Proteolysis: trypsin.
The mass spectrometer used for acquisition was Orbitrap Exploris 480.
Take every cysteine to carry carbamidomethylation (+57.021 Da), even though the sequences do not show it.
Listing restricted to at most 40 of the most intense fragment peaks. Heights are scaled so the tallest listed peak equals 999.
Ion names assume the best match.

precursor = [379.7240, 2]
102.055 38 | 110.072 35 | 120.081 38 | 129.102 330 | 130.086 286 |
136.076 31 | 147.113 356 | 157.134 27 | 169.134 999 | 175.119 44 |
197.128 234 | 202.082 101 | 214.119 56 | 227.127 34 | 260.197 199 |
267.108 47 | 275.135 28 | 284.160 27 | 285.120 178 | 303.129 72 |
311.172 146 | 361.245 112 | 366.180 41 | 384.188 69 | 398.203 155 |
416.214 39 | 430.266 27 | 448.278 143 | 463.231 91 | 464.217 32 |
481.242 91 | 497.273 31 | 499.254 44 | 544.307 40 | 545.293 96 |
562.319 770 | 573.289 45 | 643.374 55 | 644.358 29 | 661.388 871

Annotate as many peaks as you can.
129.102 (y1-H2O), 130.086 (y1-NH3), 147.113 (y1), 169.134 (a2), 197.128 (b2), 202.082 (internal NS), 214.119 (internal VN), 260.197 (y2), 285.120 (internal NST-H2O), 303.129 (internal NST), 311.172 (b3), 361.245 (y3), 398.203 (b4), 416.214 (internal NSTL), 430.266 (y4-H2O), 448.278 (y4), 481.242 (b5-H2O), 499.254 (b5), 544.307 (y5-H2O), 545.293 (y5-NH3), 562.319 (y5), 643.374 (y6-H2O), 644.358 (y6-NH3), 661.388 (y6)

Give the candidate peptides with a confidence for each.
{"PVNSTLK": "99%"}